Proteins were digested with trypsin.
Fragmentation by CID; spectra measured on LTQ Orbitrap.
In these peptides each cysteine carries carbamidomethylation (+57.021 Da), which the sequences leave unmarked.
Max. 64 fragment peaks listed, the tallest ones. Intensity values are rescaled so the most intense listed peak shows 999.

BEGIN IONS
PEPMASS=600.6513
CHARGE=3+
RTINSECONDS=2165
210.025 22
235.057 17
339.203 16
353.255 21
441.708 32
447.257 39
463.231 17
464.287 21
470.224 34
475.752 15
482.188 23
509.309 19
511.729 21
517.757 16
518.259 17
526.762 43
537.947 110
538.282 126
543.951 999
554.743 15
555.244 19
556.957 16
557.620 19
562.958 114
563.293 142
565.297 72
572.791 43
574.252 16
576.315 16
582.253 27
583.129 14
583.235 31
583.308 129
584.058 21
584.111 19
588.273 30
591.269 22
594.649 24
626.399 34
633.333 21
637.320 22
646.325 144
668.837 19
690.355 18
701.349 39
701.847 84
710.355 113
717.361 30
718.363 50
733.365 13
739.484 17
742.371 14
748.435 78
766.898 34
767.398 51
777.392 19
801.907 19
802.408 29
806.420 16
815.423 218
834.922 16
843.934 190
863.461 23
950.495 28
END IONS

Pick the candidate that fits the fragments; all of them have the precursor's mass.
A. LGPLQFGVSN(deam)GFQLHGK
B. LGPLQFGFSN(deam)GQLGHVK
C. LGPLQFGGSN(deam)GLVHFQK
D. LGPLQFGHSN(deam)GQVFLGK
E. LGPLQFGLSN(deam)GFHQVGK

D = LGPLQFGHSN(deam)GQVFLGK.

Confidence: confident
Peak identities: 464.287 is y4, 748.435 is y7, 863.461 is y8, 950.495 is y9, 475.752 is y9^2+, 572.791 is y11^2+, 646.325 is y12^2+, 710.355 is y13^2+, 766.898 is y14^2+, 815.423 is y15^2+, 543.951 is y15^3+, 843.934 is y16^2+, 562.958 is y16^3+, 509.309 is b5, 526.762 is b10^2+, 668.837 is b13^2+, 742.371 is b14^2+, 447.257 is y4-NH3, 637.320 is y12-H2O^2+, 701.349 is y13-H2O^2+, 701.847 is y13-NH3^2+, 806.420 is y15-H2O^2+, 834.922 is y16-H2O^2+, 517.757 is b10-H2O^2+, 733.365 is b14-H2O^2+, 594.649 is p-H2O^3+, 339.203 is int(PLQ), 518.259 is b10-H2O^2+ 13C, 563.293 is y16^3+ 13C, 767.398 is y14^2+ 13C